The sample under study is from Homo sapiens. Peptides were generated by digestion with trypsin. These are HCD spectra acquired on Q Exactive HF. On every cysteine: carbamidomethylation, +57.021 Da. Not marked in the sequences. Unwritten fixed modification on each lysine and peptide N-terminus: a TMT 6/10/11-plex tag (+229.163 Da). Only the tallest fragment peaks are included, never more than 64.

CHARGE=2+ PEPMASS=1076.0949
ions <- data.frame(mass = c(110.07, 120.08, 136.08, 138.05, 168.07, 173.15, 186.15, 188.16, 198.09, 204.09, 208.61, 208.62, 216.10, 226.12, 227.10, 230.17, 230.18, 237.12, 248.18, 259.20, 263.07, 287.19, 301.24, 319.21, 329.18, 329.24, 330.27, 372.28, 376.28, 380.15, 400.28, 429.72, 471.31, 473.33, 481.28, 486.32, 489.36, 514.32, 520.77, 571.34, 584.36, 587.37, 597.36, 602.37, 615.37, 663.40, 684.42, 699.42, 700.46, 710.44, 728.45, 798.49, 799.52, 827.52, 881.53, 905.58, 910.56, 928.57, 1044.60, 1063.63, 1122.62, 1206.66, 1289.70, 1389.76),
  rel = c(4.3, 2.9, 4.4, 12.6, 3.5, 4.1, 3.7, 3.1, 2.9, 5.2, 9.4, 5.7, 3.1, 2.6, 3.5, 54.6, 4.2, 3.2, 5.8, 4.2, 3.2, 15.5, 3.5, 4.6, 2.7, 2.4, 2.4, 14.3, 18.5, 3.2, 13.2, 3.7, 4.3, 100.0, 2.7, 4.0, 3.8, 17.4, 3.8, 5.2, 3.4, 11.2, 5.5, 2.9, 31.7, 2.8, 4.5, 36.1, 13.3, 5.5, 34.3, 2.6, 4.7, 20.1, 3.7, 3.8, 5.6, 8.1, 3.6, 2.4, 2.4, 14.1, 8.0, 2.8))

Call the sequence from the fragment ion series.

Precursor m/z = 1076.0949, charge = 2+, neutral mass = 2150.175 Da.

From the C-terminus, the y series, with water plus one proton (19.018) as its origin:
y1 376.28: +357.26 = K(+229.16)
y2 473.33: +97.05 = P
y3 602.37: +129.04 = E
y4 699.42: +97.05 = P
y5 798.49: +99.07 = V
Step from the final y ion to the whole peptide (MH+): 1352.69 = a gap of unknown composition

b-ion ladder, read starting at the N-terminus, from a single proton (1.007):
b1 287.19: +286.18 = G with the terminal +229.16
b2 400.28: +113.09 = L/I
b3 514.32: +114.04 = N
b4 615.37: +101.05 = T
b5 728.45: +113.08 = L/I
b6 827.52: +99.07 = V
b7 928.57: +101.05 = T
b9 1206.66: +278.09 = a gap, perhaps D + Y, or F + M, or M + M(+15.99)

Between the cleavages of b 1206.66 and y 798.49, by the precursor mass: 147.04 = M(+15.99)

Reading, N- to C-terminus: GLNTLVT<gap 278.09>M[Oxidation]VPEPK (unresolved stretches are given as masses). Each L may be isoleucine.

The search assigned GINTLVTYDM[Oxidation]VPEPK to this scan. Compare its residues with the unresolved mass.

YD accounts for the 278.09 gap (calc. 278.090).
The whole peptide comes to 2150.170 Da, against 2150.175 measured.

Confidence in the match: 99%
Identified fragments: y2 at 473.33, whole tag at 230.17, y4 at 699.42, b5 at 728.45, b4 at 615.37, b6 at 827.52, y1 at 376.28, b3 at 514.32, b1 at 287.19, a2 at 372.28, b9 at 1206.66, a5 at 700.46, b2 at 400.28, a4 at 587.37, b7 at 928.57, b10-CH4SO at 1289.70, b7-H2O at 910.56, b4-H2O at 597.36, b5-H2O at 710.44, a6 at 799.52, Imm-Y at 136.08, a1 at 259.20, a3 at 486.32, y6-CH4SO at 881.53, internal-PE at 227.10, y3-H2O at 584.36, internal-DM[Oxidation] at 263.07, internal-TYD at 380.15, internal-NT at 216.10, internal-NT-H2O at 198.09, y3 at 602.37, internal-INT at 329.18, y5 at 798.49